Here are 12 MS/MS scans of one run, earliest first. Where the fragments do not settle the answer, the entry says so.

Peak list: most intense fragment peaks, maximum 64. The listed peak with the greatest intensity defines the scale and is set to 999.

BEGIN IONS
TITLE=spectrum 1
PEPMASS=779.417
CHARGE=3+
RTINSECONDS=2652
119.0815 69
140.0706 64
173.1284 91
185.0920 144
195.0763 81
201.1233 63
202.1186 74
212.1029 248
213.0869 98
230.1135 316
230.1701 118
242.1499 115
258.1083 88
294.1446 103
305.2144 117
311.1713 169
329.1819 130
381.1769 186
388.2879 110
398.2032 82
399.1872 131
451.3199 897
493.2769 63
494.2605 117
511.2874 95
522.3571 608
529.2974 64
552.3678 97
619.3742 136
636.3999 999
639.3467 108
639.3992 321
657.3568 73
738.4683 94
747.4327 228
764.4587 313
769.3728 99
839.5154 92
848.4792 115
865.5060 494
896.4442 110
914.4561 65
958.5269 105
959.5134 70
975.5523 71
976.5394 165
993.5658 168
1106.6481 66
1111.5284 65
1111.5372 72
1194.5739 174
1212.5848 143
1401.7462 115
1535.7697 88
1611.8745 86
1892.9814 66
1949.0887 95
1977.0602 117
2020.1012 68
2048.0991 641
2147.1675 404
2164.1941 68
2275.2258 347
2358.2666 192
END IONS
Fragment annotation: {"int TV-CO": 173.1284, "int TV": 201.1233, "a(2)": 202.1186, "b(2)-H2O": 212.1029, "b(2)-NH3": 213.0869, "b(2)": 230.1135, "int LQ": 242.1499, "int QE": 258.1083, "cleaved tag": 305.2144, "b(3)-H2O": 311.1713, "b(3)": 329.1819, "b(4)-H2O": 398.2032, "b(4)-NH3": 399.1872, "y(1)": 451.3199, "b(5)-H2O": 511.2874, "y(2)": 522.3571, "b(5)": 529.2974, "y(3)-NH3": 619.3742, "y(3)": 636.3999, "b(6)-H2O": 639.3467, "b(6)": 657.3568, "y(4)-NH3": 747.4327, "y(4)": 764.4587, "b(7)-NH3": 769.3728, "y(5)-NH3": 848.4792, "y(5)": 865.5060, "b(8)-H2O": 896.4442, "b(8)": 914.4561, "y(6)-H2O": 975.5523, "y(6)-NH3": 976.5394, "y(6)": 993.5658, "y(7)": 1106.6481, "b(10)-H2O": 1111.5372, "b(11)-H2O": 1212.5848}
Top candidate: QTVSLQEQNTTLQTQNAK[TMTpro] (prob. 99%)
PTMs: a TMTpro tag on K18
Chemical formula: C91[13C]7H167N27[15N]2O36
Explained intensity: 61%
Measured neutral mass: 2335.229 Da

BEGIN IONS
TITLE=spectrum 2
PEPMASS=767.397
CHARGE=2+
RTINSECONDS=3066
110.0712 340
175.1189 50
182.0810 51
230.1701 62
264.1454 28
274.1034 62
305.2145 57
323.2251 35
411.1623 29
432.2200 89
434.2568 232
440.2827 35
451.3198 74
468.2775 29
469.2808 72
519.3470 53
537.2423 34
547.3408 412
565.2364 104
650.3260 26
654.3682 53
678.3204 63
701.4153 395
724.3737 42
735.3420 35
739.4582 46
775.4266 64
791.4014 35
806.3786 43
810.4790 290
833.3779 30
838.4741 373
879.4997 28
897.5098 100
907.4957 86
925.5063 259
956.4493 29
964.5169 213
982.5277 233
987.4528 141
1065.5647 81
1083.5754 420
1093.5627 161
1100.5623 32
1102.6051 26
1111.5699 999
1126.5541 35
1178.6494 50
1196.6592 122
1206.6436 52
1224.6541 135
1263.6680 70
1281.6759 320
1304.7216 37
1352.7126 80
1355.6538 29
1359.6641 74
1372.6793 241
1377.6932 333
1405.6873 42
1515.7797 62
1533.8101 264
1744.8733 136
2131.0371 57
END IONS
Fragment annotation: {"immonium H": 110.0712, "y(1)": 182.0810, "int SGE": 274.1034, "cleaved tag": 305.2145, "int HSGE": 411.1623, "b(1)": 434.2568, "a(2)": 519.3470, "b(2)": 547.3408, "int PGHSGE": 565.2364, "b(4)": 701.4153, "a(5)": 810.4790, "y(8)": 833.3779, "b(5)": 838.4741, "a(6)": 897.5098, "b(6)-H2O": 907.4957, "b(6)": 925.5063, "b(7)-H2O": 964.5169, "b(7)": 982.5277, "y(10)": 987.4528, "a(8)": 1083.5754, "b(8)-H2O": 1093.5627, "b(8)": 1111.5699, "a(9)": 1196.6592, "b(9)-H2O": 1206.6436, "b(9)": 1224.6541, "b(10)-H2O": 1263.6680, "b(10)": 1281.6759, "b(11)": 1352.7126}
Top candidate: [TMTpro]-EIPGHSGEIGAY (prob. 99%)
PTMs: a TMTpro tag on the N-terminus
Chemical formula: C62[13C]7H105N15[15N]2O22
Explained intensity: 70%
Measured neutral mass: 1532.779 Da

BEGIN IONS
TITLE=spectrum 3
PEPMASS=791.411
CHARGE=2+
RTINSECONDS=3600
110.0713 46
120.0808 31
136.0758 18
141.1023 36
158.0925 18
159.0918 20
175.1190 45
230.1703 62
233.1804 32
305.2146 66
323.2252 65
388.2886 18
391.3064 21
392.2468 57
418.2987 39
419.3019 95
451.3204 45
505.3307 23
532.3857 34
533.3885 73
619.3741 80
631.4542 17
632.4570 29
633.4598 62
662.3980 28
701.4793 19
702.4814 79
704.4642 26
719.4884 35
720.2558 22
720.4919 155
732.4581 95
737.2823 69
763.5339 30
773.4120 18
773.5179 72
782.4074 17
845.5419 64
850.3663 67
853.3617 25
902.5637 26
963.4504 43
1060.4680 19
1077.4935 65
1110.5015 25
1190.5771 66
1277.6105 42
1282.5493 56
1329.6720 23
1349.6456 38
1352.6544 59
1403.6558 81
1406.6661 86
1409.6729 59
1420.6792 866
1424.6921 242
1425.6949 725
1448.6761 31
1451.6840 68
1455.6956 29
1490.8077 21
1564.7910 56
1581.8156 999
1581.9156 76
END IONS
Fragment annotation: {"y(1)-NH3": 158.0925, "y(1)": 175.1190, "cleaved tag": 305.2146, "b(1)": 392.2468, "b(2)": 505.3307, "b(3)": 619.3741, "a(4)": 704.4642, "y(6)-NH3": 720.2558, "b(4)": 732.4581, "y(6)": 737.2823, "precursor-H2O^2": 782.4074, "b(5)": 845.5419, "y(7)": 850.3663, "b(6)": 902.5637, "y(8)": 963.4504, "y(9)-NH3": 1060.4680, "y(9)": 1077.4935, "y(10)": 1190.5771, "precursor": 1581.8156}
Top candidate: [TMTpro]-SLNILGC[Carbamidomethyl]C[Carbamidomethyl]QGR (prob. 90%)
PTMs: a TMTpro tag on the N-terminus, carbamidomethylation on C7 and carbamidomethylation on C8
Chemical formula: C58[13C]7H113N19[15N]2O20S2
Explained intensity: 33%
Measured neutral mass: 1580.807 Da

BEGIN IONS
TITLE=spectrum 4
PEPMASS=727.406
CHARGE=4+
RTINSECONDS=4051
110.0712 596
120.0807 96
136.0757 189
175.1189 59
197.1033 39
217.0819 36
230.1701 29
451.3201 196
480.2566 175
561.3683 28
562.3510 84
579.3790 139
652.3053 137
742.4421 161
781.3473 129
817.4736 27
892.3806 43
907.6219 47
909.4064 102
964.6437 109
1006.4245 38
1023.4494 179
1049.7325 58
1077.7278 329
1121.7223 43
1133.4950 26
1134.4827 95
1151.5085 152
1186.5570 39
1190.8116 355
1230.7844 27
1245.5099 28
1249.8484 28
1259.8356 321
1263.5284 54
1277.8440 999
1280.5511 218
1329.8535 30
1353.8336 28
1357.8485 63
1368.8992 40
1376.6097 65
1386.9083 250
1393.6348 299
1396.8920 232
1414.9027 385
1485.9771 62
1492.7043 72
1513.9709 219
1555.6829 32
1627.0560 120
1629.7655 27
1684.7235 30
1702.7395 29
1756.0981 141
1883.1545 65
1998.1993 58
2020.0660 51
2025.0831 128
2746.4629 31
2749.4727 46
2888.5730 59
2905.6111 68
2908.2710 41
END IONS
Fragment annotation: {"immonium H": 110.0712, "immonium Y": 136.0757, "y(1)": 175.1189, "y(4)": 480.2566, "y(6)": 652.3053, "y(7)": 781.3473, "y(8)-NH3": 892.3806, "b(3)": 907.6219, "y(8)": 909.4064, "b(4)": 964.6437, "y(9)-NH3": 1006.4245, "y(9)": 1023.4494, "a(5)": 1049.7325, "b(5)": 1077.7278, "y(10)-H2O": 1133.4950, "y(10)-NH3": 1134.4827, "y(10)": 1151.5085, "b(6)": 1190.8116, "a(7)": 1249.8484, "b(7)-H2O": 1259.8356, "y(11)-NH3": 1263.5284, "b(7)": 1277.8440, "y(11)": 1280.5511, "y(12)-NH3": 1376.6097, "a(8)": 1386.9083, "y(12)": 1393.6348, "b(8)-H2O": 1396.8920, "b(8)": 1414.9027, "a(9)": 1485.9771, "y(13)": 1492.7043, "b(9)": 1513.9709, "b(10)": 1627.0560, "y(14)": 1629.7655, "b(11)": 1756.0981, "b(13)": 1998.1993}
Top candidate: [TMTpro]-K[TMTpro]AVGLISHVLEQNQEGDAAYR (prob. 99%)
PTMs: a TMTpro tag on the N-terminus and a TMTpro tag on K1
Chemical formula: C115[13C]14H210N32[15N]4O39
Explained intensity: 79%
Measured neutral mass: 2905.595 Da

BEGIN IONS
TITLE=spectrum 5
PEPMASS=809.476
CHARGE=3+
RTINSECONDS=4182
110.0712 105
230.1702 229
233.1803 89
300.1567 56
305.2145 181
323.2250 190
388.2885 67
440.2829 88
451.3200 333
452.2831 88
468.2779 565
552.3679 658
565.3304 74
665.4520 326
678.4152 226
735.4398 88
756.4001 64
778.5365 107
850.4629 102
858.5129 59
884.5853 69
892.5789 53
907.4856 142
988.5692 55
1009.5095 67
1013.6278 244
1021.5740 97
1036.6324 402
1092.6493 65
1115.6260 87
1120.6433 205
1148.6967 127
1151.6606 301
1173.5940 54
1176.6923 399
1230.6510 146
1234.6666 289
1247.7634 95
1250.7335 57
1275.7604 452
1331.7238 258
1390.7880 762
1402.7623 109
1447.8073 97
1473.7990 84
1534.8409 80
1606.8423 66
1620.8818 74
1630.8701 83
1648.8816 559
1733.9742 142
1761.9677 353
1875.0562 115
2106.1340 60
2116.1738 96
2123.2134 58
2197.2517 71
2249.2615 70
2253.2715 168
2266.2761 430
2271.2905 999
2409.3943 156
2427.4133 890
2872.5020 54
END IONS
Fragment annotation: {"cleaved tag": 305.2145, "y(1)": 451.3200, "b(1)": 452.2831, "y(2)": 552.3679, "y(3)": 665.4520, "y(4)": 778.5365, "b(2)": 884.5853, "y(5)": 892.5789, "b(3)": 1013.6278, "y(7)": 1036.6324, "a(4)": 1148.6967, "y(8)": 1151.6606, "b(4)": 1176.6923, "a(5)": 1247.7634, "y(9)": 1250.7335, "b(5)": 1275.7604, "b(6)": 1390.7880, "b(7)": 1447.8073, "b(8)": 1534.8409, "a(9)": 1620.8818, "b(9)-H2O": 1630.8701, "b(9)": 1648.8816, "a(10)": 1733.9742, "b(10)": 1761.9677, "b(11)": 1875.0562}
Top candidate: [TMTpro]-FK[TMTpro]EYVN[Deamidated]GSNLITK[TMTpro] (prob. 99%)
PTMs: a TMTpro tag on the N-terminus, a TMTpro tag on K2, deamidation on N6 and a TMTpro tag on K13
Chemical formula: C93[13C]21H183N19[15N]6O31
Explained intensity: 48%
Measured neutral mass: 2425.406 Da

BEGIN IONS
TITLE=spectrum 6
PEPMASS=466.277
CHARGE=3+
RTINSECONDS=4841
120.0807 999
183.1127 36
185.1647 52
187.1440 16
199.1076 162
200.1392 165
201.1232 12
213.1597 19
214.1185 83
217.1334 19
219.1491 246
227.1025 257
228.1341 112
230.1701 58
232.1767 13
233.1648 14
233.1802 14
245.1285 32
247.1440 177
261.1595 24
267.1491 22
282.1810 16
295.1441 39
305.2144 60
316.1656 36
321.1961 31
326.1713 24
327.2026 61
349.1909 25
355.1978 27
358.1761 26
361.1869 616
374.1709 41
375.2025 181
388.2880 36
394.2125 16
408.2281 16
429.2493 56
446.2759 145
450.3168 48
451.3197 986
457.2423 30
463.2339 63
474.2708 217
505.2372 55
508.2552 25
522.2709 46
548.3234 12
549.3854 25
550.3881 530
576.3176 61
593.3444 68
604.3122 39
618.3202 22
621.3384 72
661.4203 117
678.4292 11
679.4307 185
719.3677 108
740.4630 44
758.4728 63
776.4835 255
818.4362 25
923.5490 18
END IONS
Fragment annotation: {"immonium F": 120.0807, "int PE-CO": 199.1076, "int NL-CO": 200.1392, "int VN": 214.1185, "int FP-CO": 217.1334, "a(2)": 219.1491, "int PE": 227.1025, "int NL": 228.1341, "int LF-CO": 233.1648, "int FP": 245.1285, "b(2)": 247.1440, "int LF": 261.1595, "cleaved tag": 305.2144, "int PEV": 326.1713, "int VNL": 327.2026, "b(3)": 361.1869, "int FPE": 374.1709, "int NLF": 375.2025, "a(4)": 446.2759, "y(1)": 451.3197, "b(4)-NH3": 457.2423, "b(4)": 474.2708, "y(2)": 550.3881, "a(5)": 593.3444, "b(5)-NH3": 604.3122, "b(5)": 621.3384, "y(3)-H2O": 661.4203, "y(3)": 679.4307, "y(4)-H2O": 758.4728, "y(4)": 776.4835, "y(5)": 923.5490}
Top candidate: FVNLFPEVK[TMTpro] (prob. 99%)
PTMs: a TMTpro tag on K9
Chemical formula: C62[13C]7H106N12[15N]2O16
Explained intensity: 84%
Measured neutral mass: 1395.809 Da

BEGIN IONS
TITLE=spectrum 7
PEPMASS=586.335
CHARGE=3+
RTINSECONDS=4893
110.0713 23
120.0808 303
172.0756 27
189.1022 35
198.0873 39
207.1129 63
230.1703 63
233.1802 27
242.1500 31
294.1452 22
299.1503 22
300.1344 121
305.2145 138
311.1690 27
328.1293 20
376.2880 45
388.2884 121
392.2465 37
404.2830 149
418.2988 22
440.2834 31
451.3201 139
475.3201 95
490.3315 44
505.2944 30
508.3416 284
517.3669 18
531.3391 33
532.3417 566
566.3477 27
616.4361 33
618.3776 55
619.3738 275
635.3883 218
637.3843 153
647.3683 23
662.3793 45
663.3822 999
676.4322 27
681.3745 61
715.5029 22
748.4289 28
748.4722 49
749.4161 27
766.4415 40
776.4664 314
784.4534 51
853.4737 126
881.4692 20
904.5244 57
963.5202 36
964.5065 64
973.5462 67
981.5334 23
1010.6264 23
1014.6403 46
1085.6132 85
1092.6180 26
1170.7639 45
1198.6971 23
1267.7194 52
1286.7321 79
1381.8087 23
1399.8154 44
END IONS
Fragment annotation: no assignments
Top candidate: unknown
Measured neutral mass: 1755.983 Da

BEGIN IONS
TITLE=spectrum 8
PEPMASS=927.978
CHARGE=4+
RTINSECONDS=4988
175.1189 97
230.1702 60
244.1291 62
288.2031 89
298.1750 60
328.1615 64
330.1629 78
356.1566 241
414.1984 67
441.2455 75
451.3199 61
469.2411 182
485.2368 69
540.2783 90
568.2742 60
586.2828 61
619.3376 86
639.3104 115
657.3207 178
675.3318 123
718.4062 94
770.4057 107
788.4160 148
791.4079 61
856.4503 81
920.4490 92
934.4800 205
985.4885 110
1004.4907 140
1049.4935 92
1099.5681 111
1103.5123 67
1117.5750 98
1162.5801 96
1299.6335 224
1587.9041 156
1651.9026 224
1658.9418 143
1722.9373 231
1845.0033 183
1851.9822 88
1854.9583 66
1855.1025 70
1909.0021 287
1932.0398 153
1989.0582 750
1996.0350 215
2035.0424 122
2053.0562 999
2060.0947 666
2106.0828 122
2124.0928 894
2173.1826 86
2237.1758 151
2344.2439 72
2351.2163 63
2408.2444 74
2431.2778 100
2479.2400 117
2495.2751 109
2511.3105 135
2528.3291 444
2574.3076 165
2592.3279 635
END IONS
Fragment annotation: {"y(1)": 175.1189, "b(3)": 244.1291, "y(2)": 288.2031, "int IPS": 298.1750, "int PSGN": 356.1566, "b(5)-H2O": 414.1984, "int PSGNL": 469.2411, "b(6)-H2O": 485.2368, "int PSGNLA": 540.2783, "b(7)-H2O": 586.2828, "b(8)-H2O": 657.3207, "b(8)": 675.3318, "b(9)-H2O": 770.4057, "b(9)": 788.4160, "y(6)": 791.4079, "y(7)-CH4SO": 856.4503, "y(7)": 920.4490, "y(8)-CH4SO": 985.4885, "b(11)": 1004.4907, "y(8)": 1049.4935, "b(12)-H2O": 1099.5681, "b(12)": 1117.5750, "y(9)": 1162.5801, "y(11)-CH4SO": 1587.9041, "y(11)": 1651.9026, "y(12)-CH4SO": 1658.9418, "y(12)": 1722.9373, "y(14)-CH4SO": 1845.0033, "y(13)": 1851.9822, "precursor^2": 1854.9583, "y(14)": 1909.0021, "y(15)-CH4SO": 1932.0398, "y(16)-CH4SO": 1989.0582, "y(15)": 1996.0350, "y(16)-H2O": 2035.0424, "y(16)": 2053.0562, "y(17)-CH4SO": 2060.0947, "y(17)-H2O": 2106.0828, "y(17)": 2124.0928, "y(18)-CH4SO": 2173.1826, "y(18)": 2237.1758, "y(20)-CH4SO": 2344.2439, "y(19)": 2351.2163, "y(20)": 2408.2444, "y(21)-CH4SO": 2431.2778, "y(21)": 2495.2751, "y(22)-CH4SO": 2528.3291, "y(22)-H2O": 2574.3076, "y(22)": 2592.3279}
Top candidate: SGVSTATAITDIPSGNLAGSGEAGK[TMTpro]LEEVM[Oxidation]QELR (prob. 99%)
PTMs: a TMTpro tag on K25 and oxidation on M30
Chemical formula: C149[13C]7H263N41[15N]2O58S
Explained intensity: 86%
Measured neutral mass: 3707.883 Da

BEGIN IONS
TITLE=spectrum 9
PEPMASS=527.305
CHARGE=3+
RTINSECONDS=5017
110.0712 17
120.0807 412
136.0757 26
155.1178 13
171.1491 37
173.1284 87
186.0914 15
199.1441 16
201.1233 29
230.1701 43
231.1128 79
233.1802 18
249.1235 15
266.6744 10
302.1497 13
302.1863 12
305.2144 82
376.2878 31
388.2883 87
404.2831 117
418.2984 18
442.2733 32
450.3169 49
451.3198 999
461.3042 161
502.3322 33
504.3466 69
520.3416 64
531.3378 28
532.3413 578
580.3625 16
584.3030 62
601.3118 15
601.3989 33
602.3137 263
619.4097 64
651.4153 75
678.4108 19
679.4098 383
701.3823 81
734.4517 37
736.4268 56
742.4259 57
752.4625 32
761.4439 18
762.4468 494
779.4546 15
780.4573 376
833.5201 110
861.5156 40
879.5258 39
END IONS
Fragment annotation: {"immonium F": 120.0807, "int VV-CO": 171.1491, "int TV-CO": 173.1284, "int VV": 199.1441, "int TV": 201.1233, "int FT-H2O": 231.1128, "int FT": 249.1235, "cleaved tag": 305.2144, "a(1)": 376.2878, "b(1)": 404.2831, "y(1)": 451.3198, "b(2)": 461.3042, "a(3)": 504.3466, "b(3)": 532.3413, "y(2)-H2O": 584.3030, "y(2)": 602.3137, "a(4)": 651.4153, "b(4)": 679.4098, "y(3)": 701.3823, "a(5)": 752.4625, "b(5)-H2O": 762.4468, "b(5)": 780.4573, "b(6)-H2O": 861.5156, "b(6)": 879.5258}
Top candidate: [TMTpro]-VGAFTVVC[Trioxidation]K[TMTpro] (prob. 90%)
PTMs: a TMTpro tag on the N-terminus, trioxidation on C8 and a TMTpro tag on K9
Chemical formula: C58[13C]14H120N12[15N]4O20S
Explained intensity: 83%
Measured neutral mass: 1578.893 Da

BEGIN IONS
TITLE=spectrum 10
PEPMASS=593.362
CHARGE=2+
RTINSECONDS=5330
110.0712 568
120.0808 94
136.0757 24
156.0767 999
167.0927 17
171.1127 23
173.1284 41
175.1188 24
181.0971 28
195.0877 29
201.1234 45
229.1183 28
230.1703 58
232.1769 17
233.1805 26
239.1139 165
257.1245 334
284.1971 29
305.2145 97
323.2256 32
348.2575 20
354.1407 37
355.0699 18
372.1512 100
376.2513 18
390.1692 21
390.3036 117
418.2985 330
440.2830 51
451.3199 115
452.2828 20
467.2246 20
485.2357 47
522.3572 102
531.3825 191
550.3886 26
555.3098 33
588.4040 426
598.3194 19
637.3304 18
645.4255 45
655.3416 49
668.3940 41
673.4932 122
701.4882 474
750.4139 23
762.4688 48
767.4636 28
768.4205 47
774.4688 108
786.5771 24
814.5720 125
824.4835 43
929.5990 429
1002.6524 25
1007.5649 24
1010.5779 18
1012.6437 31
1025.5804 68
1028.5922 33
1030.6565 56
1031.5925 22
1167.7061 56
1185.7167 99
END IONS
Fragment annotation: {"immonium H": 110.0712, "y(1)": 156.0767, "int LG": 171.1127, "int LD-CO": 201.1234, "int LD": 229.1183, "y(2)-H2O": 239.1139, "y(2)": 257.1245, "int LGL": 284.1971, "cleaved tag": 305.2145, "y(3)-H2O": 354.1407, "y(3)": 372.1512, "a(1)": 390.3036, "b(1)": 418.2985, "y(4)-H2O": 467.2246, "y(4)": 485.2357, "b(2)": 531.3825, "b(3)": 588.4040, "y(5)": 598.3194, "y(6)-H2O": 637.3304, "y(6)": 655.3416, "a(4)": 673.4932, "b(4)": 701.4882, "y(7)-H2O": 750.4139, "y(7)": 768.4205, "a(5)": 786.5771, "b(5)": 814.5720, "b(6)": 929.5990, "b(7)-H2O": 1012.6437, "precursor": 1185.7167}
Top candidate: [TMTpro]-ILGLLDTH (prob. 99%)
PTMs: a TMTpro tag on the N-terminus
Chemical formula: C48[13C]7H93N11[15N]2O15
Explained intensity: 78%
Measured neutral mass: 1184.709 Da

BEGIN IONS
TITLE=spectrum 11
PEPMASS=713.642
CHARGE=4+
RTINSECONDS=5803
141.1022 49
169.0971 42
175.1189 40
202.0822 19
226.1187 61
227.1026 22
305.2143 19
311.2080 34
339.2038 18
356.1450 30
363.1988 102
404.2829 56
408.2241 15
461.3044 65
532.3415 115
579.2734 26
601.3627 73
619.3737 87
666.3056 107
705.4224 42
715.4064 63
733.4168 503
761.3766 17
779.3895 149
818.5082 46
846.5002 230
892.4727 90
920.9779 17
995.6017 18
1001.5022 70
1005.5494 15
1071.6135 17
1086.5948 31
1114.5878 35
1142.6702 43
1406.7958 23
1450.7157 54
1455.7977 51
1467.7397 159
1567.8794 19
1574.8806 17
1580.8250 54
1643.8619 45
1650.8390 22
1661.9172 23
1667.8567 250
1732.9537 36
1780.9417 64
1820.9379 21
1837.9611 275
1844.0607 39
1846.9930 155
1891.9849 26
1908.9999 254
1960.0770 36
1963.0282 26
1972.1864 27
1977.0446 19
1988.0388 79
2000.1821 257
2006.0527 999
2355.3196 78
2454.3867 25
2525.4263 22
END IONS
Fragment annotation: no assignments
Top candidate: no reliable match
Measured neutral mass: 2850.539 Da

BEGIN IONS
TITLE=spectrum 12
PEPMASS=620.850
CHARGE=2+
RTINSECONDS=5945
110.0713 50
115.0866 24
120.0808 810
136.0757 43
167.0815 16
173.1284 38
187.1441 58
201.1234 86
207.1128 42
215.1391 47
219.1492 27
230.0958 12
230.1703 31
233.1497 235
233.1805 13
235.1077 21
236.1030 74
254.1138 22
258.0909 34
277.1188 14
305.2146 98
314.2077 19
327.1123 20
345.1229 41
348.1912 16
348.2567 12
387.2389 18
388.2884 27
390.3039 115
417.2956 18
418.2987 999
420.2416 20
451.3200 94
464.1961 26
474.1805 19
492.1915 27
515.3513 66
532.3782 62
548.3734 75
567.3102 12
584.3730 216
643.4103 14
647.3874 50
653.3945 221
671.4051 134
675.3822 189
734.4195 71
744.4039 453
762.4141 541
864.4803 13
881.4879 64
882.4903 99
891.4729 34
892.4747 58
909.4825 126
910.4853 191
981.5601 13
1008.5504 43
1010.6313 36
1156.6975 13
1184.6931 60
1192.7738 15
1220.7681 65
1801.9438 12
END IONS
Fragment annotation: {"immonium F": 120.0808, "int VT-CO": 173.1284, "int VT": 201.1234, "int SF-CO": 207.1128, "y(2)-H2O": 215.1391, "int PC[Carbamidomethyl]-CO": 230.0958, "y(2)": 233.1497, "int SF": 235.1077, "int PC[Carbamidomethyl]": 258.0909, "cleaved tag": 305.2146, "y(3)-H2O": 314.2077, "int PC[Carbamidomethyl]S-H2O": 327.1123, "int PC[Carbamidomethyl]S": 345.1229, "int FVT": 348.1912, "a(1)": 390.3039, "b(1)": 418.2987, "int PC[Carbamidomethyl]SF": 492.1915, "b(2)": 515.3513, "a(3)": 647.3874, "b(3)": 675.3822, "a(4)": 734.4195, "b(4)-H2O": 744.4039, "b(4)": 762.4141, "a(5)": 881.4879, "b(5)-H2O": 891.4729, "b(5)": 909.4825, "b(6)": 1008.5504}
Top candidate: [TMTpro]-LPC[Carbamidomethyl]SFVTL (prob. 98%)
PTMs: a TMTpro tag on the N-terminus and carbamidomethylation on C3
Chemical formula: C51[13C]7H94N10[15N]2O15S
Explained intensity: 69%
Measured neutral mass: 1239.685 Da

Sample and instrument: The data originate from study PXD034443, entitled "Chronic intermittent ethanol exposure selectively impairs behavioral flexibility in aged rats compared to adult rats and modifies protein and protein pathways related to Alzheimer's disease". The origin of the sample is Rattus norvegicus. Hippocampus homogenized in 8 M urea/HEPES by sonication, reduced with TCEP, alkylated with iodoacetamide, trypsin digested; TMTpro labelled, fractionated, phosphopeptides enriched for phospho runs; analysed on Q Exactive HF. Recorded for this sample: material: hippocampus; time: young adult (8 weeks old at start); tmt mix: ethanol gavage and water gavage rats; fraction: 13. Proteolytic enzyme: trypsin. Which instrument? Q Exactive HF.